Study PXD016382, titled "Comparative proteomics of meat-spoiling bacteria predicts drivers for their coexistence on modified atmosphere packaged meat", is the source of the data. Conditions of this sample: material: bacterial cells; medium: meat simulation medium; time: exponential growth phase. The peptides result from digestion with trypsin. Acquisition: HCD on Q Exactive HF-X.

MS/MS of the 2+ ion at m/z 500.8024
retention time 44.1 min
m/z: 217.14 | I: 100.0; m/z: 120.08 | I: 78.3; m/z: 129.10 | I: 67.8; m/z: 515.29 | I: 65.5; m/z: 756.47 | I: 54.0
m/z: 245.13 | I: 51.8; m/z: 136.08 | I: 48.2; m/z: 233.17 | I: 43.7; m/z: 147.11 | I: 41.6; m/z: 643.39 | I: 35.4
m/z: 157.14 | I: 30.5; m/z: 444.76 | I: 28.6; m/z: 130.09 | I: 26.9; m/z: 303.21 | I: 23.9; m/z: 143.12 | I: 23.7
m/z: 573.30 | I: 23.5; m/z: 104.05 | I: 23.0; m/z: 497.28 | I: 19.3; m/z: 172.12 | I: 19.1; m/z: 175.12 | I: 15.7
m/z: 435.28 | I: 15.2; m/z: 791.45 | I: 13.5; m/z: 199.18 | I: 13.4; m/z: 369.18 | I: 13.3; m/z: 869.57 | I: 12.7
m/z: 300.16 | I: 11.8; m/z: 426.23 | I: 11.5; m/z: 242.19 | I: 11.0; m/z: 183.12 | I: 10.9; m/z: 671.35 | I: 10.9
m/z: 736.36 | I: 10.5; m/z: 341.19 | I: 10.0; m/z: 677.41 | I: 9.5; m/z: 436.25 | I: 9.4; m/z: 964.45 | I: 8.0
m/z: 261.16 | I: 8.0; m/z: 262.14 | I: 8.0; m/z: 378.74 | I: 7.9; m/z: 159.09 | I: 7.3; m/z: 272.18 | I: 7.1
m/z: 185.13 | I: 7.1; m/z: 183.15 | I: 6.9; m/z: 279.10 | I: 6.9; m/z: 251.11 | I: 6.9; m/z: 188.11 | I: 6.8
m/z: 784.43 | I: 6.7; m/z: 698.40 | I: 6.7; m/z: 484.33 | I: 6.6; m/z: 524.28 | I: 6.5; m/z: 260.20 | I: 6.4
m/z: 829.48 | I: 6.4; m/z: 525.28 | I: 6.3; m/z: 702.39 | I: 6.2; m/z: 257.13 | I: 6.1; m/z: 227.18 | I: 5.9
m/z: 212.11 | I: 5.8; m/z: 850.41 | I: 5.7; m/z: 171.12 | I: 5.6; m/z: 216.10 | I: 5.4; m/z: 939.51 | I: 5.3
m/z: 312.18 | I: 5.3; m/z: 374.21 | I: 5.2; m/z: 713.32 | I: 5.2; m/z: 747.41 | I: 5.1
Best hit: MLIKPDGVK (prob. 0.99)
Formula: C45H81N11O12S
Calculated monoisotopic mass: 999.5787 Da
Precursor mass error: +11.5 ppm
Share of listed intensity explained: 50%
Bond coverage: 6 of 8
Marked peaks:
  147.11 y1 +K
  303.21 y3 +GV
  515.29 y5 +PD
  643.39 y6 +K
  756.47 y7 +I
  378.74 y7^2+
  435.28 y8^2+ +L
  245.13 b2 +ML
  698.40 b6
  129.10 y1-18
  130.09 y1-17
  497.28 y5-18
  341.19 b6-17^2+
  217.14 a2
  199.18 internal LI-28
  227.18 internal LI
  242.19 internal IK
  369.18 internal PDGV
  104.05 immonium M